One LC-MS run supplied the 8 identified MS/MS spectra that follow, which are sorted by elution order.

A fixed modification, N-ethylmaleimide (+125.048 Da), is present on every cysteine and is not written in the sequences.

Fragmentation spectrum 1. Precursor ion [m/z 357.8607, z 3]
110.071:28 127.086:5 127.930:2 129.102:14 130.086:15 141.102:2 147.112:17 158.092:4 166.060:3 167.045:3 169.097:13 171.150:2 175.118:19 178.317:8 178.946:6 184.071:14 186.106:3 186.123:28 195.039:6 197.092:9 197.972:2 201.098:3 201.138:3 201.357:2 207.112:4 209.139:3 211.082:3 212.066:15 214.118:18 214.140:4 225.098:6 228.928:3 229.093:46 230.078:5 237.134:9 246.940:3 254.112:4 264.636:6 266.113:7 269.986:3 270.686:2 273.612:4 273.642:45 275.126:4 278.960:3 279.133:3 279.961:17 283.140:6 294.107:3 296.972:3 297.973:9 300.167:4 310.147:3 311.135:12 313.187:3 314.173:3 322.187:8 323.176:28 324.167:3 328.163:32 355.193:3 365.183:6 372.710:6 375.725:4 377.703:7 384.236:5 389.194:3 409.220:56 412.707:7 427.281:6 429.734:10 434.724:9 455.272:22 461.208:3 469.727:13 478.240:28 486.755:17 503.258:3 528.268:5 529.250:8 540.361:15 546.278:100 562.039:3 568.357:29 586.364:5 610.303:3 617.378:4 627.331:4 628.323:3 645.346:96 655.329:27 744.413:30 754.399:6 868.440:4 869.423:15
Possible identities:
1) VNNVVHSFR [99%]
Elemental formula: C47H74N16O13
Residues whose order the peaks leave open: none
Peak identities: {"546.278": "y4", "645.346": "y5", "409.220": "y3", "229.093": "internal-NN", "273.642": "y4++", "328.163": "b3", "744.413": "y6", "478.240": "y8-NH3++", "186.123": "a2", "323.176": "y5++", "110.071": "imm H", "175.118": "y1", "214.118": "b2", "486.755": "y8++", "311.135": "b3-NH3", "429.734": "y7++", "237.134": "internal-VH", "197.092": "b2-NH3", "529.250": "y4-NH3", "322.187": "y2", "225.098": "internal-HS", "264.636": "y4-H2O++", "372.710": "y6++", "528.268": "y4-H2O", "158.092": "y1-NH3", "300.167": "a3", "627.331": "y5-H2O", "201.098": "internal-NN-CO", "628.323": "y5-NH3", "324.167": "internal-VHS", "313.187": "internal-NVV", "314.173": "y5-H2O++", "209.139": "internal-VH-CO", "310.147": "b3-H2O"}

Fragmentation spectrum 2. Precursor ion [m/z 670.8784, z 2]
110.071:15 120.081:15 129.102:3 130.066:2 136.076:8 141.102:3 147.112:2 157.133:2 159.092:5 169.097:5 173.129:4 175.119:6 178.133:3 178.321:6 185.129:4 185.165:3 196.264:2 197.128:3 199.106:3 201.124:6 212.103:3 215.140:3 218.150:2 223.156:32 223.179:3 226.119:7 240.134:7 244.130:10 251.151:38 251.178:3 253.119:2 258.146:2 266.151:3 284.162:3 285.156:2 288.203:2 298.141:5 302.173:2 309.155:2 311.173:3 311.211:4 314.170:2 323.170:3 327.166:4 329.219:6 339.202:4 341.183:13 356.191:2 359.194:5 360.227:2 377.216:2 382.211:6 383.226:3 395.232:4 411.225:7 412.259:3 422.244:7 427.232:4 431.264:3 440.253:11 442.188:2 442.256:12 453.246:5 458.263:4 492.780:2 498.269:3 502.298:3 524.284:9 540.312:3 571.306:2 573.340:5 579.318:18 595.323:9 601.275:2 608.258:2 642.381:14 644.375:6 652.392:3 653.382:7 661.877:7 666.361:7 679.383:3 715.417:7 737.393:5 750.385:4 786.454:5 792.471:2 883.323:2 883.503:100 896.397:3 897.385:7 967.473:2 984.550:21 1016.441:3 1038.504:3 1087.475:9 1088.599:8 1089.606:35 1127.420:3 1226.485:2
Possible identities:
1) VGSLTPAAAAAAAAAK [99%]
Elemental formula: C58H101N17O19
Residues whose order the peaks leave open: V1-S3
Peak identities: {"883.503": "y11", "984.550": "y12", "341.183": "internal-TPAA", "442.256": "y11++", "440.253": "b5-H2O", "244.130": "b3", "226.119": "b3-H2O", "715.417": "y9", "240.134": "internal-PAA", "661.877": "p-H2O++", "382.211": "internal-PAAAA", "201.124": "y2-NH3", "644.375": "y8", "359.194": "internal-GSLT", "453.246": "internal-PAAAAA", "573.340": "y7", "786.454": "y10", "458.263": "b5", "339.202": "b4-H2O", "129.102": "a2", "311.173": "internal-PAAA", "502.298": "y6", "284.162": "internal-SLT-H2O", "431.264": "y5", "679.383": "b8-H2O", "540.312": "y13-H2O++", "258.146": "internal-GSL", "360.227": "y4", "302.173": "internal-SLT", "492.780": "y12++", "147.112": "y1", "218.150": "y2", "285.156": "internal-AAAA"}

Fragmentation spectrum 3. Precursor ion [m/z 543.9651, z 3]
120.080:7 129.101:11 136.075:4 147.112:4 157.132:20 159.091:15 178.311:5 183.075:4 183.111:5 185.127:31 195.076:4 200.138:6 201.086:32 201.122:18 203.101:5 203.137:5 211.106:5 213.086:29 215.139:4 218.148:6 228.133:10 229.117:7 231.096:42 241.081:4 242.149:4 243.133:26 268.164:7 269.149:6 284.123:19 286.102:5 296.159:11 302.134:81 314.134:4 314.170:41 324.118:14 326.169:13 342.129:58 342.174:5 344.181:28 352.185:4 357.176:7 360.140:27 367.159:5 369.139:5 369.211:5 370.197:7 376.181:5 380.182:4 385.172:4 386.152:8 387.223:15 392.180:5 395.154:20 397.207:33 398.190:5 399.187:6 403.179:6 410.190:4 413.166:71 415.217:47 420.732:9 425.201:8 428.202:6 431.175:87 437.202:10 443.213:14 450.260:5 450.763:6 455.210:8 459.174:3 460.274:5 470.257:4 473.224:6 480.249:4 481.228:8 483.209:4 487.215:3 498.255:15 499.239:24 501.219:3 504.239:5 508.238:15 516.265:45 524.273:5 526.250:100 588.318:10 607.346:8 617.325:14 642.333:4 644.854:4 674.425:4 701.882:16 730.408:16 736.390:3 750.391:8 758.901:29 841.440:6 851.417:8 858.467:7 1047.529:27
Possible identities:
1) LNNLKPVDEFLEAK [90%]
Elemental formula: C74H120N18O23
Residues whose order the peaks leave open: P6-V7, L11-E12
Peak identities: {"758.901": "y13++", "1047.529": "y9", "201.122": "y2-NH3", "701.882": "y12++", "129.101": "y1-H2O", "588.318": "y10++", "228.133": "b2", "750.391": "y13-NH3++", "607.346": "y5", "851.417": "y7", "120.080": "imm F", "200.138": "a2", "218.148": "y2", "342.174": "b3", "211.106": "b2-NH3", "460.274": "y4", "524.273": "y9++", "147.112": "y1", "644.854": "y11++", "736.390": "y6"}

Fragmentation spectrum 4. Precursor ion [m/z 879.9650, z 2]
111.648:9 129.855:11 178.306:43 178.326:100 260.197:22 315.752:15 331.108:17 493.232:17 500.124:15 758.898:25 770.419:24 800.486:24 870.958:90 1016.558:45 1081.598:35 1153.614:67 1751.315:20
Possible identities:
1) ELSYLHSEGILAGELK [90%]
Elemental formula: C79H127N19O26
Residues whose order the peaks leave open: E1-L2, S3-Y4, S7-E8, G9-E14, L15-K16
Peak identities: {"870.958": "p-H2O++", "1153.614": "y11", "1016.558": "y10", "758.898": "y14++", "800.486": "y8", "260.197": "y2", "493.232": "b4"}

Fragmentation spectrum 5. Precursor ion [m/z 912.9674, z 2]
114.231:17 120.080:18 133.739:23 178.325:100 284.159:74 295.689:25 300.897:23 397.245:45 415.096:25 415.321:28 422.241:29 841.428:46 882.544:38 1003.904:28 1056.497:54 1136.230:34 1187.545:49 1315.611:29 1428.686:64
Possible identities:
1) SPVIIQMSQGGAAYFAGK [90%]
Elemental formula: C82H129N21O24S
Residues whose order the peaks leave open: S1-V3, S8-Q9, G10-Y14, F15-K18
Peak identities: {"284.159": "b3", "1428.686": "y14", "1056.497": "y11", "1187.545": "y12", "841.428": "y9", "397.245": "b4", "1315.611": "y13", "422.241": "y4", "120.080": "imm F"}

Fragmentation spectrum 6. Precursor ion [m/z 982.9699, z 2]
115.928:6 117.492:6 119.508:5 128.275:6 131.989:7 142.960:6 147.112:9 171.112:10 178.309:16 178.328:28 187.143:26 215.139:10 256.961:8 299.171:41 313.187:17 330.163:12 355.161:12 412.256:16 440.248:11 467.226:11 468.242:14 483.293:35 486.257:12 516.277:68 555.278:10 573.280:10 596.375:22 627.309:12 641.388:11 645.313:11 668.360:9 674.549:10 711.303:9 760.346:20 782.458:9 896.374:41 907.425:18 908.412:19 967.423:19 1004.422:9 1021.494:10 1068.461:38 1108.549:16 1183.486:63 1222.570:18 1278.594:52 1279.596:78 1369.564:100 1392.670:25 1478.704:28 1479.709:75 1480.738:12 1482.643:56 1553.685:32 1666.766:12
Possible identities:
1) AVQLALWDTAGQEDYER [99%]
Elemental formula: C86H129N23O30
Residues whose order the peaks leave open: A1-V2, G11-Q12, E13-D14, Y15-R17
Peak identities: {"1369.564": "y11", "1183.486": "y10", "1482.643": "y12", "299.171": "b3", "896.374": "y7", "1068.461": "y9", "483.293": "b5", "1553.685": "y13", "596.375": "b6", "967.423": "y8", "313.187": "internal-QLA", "412.256": "b4", "1666.766": "y14", "467.226": "y3", "171.112": "b2", "782.458": "b7", "711.303": "y5"}
Probable second peptide in the scan: TLDGVSIGNSLFDEPGSQK (2+, m/z 982.48): y1 147.112, b2 215.139, b3 330.163, b5 486.257, y5 516.277, y7 760.346, y12 1278.594, y14 1478.704

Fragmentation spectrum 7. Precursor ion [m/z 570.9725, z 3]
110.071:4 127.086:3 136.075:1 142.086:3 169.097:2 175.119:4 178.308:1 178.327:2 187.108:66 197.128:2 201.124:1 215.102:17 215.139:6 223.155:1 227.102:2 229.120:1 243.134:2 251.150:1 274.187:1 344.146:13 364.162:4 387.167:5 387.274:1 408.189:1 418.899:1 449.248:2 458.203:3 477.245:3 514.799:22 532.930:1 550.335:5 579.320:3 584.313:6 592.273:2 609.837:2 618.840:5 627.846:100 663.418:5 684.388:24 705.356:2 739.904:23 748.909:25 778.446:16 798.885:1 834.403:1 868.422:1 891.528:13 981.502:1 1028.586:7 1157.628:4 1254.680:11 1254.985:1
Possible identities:
1) DVEIPEHIDIYLVR [99%]
Elemental formula: C78H123N19O24
Residues whose order the peaks leave open: D1-V2
Peak identities: {"627.846": "y10++", "187.108": "a2", "748.909": "y12++", "684.388": "y11++", "739.904": "y12-H2O++", "514.799": "y8++", "215.102": "b2", "778.446": "y6", "344.146": "b3", "891.528": "y7", "1254.680": "y10", "1028.586": "y8", "215.139": "internal-EI-CO", "663.418": "y5", "618.840": "y10-H2O++", "550.335": "y4", "364.162": "internal-PEH", "1157.628": "y9", "110.071": "imm H", "175.119": "y1", "579.320": "y9++", "477.245": "internal-IPEH", "592.273": "internal-PEHID", "243.134": "internal-EI", "705.356": "internal-PEHIDI", "227.102": "internal-PE", "201.124": "internal-VE-CO", "136.075": "imm Y", "223.155": "internal-HI-CO", "387.274": "y3", "251.150": "internal-HI", "274.187": "y2", "229.120": "internal-VE"}

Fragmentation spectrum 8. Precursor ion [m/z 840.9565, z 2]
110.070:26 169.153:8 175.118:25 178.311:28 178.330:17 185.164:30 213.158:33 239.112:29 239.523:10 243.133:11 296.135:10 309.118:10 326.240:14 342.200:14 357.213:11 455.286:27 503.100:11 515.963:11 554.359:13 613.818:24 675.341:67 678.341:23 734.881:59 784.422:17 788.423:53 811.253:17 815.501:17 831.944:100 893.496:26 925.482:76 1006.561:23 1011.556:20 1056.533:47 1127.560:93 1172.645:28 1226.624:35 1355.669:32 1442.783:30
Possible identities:
1) LVLEVAMHLGENTVR [99%]
Elemental formula: C73H125N21O22S
Residues whose order the peaks leave open: G10-V14
Peak identities: {"831.944": "p-H2O++", "1127.560": "y10", "925.482": "y8", "675.341": "y6", "734.881": "y13++", "788.423": "y7", "1056.533": "y9", "1226.624": "y11", "213.158": "b2", "1355.669": "y12", "185.164": "a2", "455.286": "b4", "110.070": "imm H", "893.496": "b8", "175.118": "y1", "613.818": "y11++", "1006.561": "b9", "678.341": "y12++", "784.422": "y14++", "342.200": "internal-VLE", "326.240": "b3", "554.359": "b5", "243.133": "internal-LE"}

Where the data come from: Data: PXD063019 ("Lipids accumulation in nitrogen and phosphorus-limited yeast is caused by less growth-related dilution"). Species listed for the study: Yarrowia lipolytica and Rhodotorula toruloides. Recorded for this sample: strain: IFO0880; material: cells; method: label-free data-dependent acquisition, Orbitrap Fusion Lumos. Proteolytic enzyme: trypsin. Tandem mass spectra were obtained by HCD.